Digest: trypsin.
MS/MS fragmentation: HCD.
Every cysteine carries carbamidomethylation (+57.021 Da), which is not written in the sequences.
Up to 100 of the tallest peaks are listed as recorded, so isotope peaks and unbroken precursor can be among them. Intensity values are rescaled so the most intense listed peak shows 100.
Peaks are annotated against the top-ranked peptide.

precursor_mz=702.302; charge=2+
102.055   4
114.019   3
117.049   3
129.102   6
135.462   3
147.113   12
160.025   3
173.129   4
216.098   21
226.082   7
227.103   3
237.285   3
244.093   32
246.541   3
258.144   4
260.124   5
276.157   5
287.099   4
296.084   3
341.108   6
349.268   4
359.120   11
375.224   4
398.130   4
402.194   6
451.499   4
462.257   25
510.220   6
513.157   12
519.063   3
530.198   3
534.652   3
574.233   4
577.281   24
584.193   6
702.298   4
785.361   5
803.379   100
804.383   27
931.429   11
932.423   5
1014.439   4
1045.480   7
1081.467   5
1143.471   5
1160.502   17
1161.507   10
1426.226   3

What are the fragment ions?
147.113: y_1+ +K
276.157: y_2+ +E
375.224: y_3+ +V
462.257: y_4+ +S
577.281: y_5+ +N[+0.9840]
803.379: y_7+ +PE
402.194: y_7++
931.429: y_9+ +GA
1045.480: y_10+ +N
1160.502: y_11+ +D
244.093: b_2+ +NE
359.120: b_3+ +D
129.102: y_1-H2O+
258.144: y_2-H2O+
785.361: y_7-H2O+
1143.471: y_11-NH3+
226.082: b_2-H2O+
341.108: b_3-H2O+
513.157: b_5-NH3+
584.193: b_6-NH3+
216.098: a_2+
702.298: parent++
227.103: int. PE
287.099: int. DNG
102.055: immonium E
804.383: y_7+ M+1
1161.507: y_11+ M+1

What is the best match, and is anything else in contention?
NEDNGAPEN[+0.9840]SVEK (0.99)

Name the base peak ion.
m/z 803.379, ion y_7+, the last 7 residues (PENSVEK), charge 1+.

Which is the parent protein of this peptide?
La-related protein 4 (LARP4, Q71RC2), residues 651 to 663.